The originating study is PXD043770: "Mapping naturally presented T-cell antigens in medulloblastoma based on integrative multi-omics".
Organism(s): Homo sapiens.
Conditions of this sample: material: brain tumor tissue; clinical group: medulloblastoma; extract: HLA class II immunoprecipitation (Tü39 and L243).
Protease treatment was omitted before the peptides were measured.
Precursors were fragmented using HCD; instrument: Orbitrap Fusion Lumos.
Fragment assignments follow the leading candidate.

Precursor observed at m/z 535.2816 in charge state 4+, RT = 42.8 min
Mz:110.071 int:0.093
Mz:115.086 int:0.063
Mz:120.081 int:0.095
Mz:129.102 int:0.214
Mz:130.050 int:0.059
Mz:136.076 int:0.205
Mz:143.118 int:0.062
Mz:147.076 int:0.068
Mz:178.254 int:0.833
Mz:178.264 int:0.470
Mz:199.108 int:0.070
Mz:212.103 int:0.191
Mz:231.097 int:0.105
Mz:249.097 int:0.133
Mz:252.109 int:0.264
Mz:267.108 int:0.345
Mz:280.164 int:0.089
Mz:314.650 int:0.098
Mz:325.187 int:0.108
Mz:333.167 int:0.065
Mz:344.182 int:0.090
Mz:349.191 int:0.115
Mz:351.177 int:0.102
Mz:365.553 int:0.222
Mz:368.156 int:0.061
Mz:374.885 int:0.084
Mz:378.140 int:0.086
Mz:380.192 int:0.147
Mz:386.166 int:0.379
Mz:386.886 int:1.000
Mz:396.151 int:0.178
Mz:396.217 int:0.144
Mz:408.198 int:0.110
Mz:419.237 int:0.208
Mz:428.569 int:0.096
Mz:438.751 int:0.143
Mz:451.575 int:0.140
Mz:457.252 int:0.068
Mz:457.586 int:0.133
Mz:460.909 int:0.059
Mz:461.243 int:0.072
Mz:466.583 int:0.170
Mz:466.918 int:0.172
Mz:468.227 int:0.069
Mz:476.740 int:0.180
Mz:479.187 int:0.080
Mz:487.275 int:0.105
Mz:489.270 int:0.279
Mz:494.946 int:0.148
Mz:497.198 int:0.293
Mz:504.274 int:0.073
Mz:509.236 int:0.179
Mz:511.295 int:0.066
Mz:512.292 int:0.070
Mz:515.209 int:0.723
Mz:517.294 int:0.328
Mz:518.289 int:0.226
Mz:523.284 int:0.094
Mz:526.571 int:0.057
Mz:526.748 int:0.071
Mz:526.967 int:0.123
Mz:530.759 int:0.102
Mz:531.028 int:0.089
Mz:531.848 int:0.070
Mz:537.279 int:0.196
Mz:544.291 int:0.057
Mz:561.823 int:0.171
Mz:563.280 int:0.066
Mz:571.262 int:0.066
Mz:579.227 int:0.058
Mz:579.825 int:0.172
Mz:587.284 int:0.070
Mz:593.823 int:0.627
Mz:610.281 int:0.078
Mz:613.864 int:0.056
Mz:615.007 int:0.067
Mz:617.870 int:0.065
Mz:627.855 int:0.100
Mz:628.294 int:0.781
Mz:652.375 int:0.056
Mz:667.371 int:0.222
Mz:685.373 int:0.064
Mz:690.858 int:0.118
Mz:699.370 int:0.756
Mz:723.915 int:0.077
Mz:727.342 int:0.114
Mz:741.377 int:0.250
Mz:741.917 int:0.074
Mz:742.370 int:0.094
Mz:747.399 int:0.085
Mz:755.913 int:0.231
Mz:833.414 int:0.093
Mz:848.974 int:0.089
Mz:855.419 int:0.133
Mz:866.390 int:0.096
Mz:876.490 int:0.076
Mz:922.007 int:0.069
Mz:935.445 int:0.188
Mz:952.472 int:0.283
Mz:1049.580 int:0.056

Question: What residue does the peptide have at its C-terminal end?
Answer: T, that is, threonine.

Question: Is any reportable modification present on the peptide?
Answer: Yes, the following: oxidation on M8.

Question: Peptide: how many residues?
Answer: 18 amino acid residues.

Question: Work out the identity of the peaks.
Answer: y3 +HET = 386.17, y4 +E = 515.21, y5 +L = 628.29, y5++ = 314.65, y6 +L = 741.38, y7 +N = 855.42, y8 +P = 952.47, y8++ = 476.74, y13+++ = 523.28, b2 +HN = 252.11, b3 +V = 351.18, b4 +G = 408.20, b5 +Y = 571.26, b9++ = 537.28, b10++ +L = 593.82, b10+++ = 396.22, b11+++ +P = 428.57, b12+++ +N = 466.58, b13++ +L = 755.91, b13+++ = 504.27, y2-H2O = 231.10, y3-H2O = 368.16, y4-H2O = 497.20, y5-H2O = 610.28, y8-NH3 = 935.45, y8-NH3++ = 468.23, b3-H2O = 333.17, b12-NH3++ = 690.86, b13-NH3++ = 747.40, precursor-NH3++++ = 531.03, internal-PN = 212.10, internal-EH-H2O = 249.10, internal-EH = 267.11, internal-LPN = 325.19, internal-EHE-H2O = 378.14, internal-LEH = 380.19, internal-EHE = 396.15, internal-LEHE = 509.24, H immonium = 110.07, Y immonium = 136.08, b12+++ isotope = 466.92

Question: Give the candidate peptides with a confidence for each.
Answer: HNVGYKKM(ox)VLPNLLEHET
Match probability: 0.99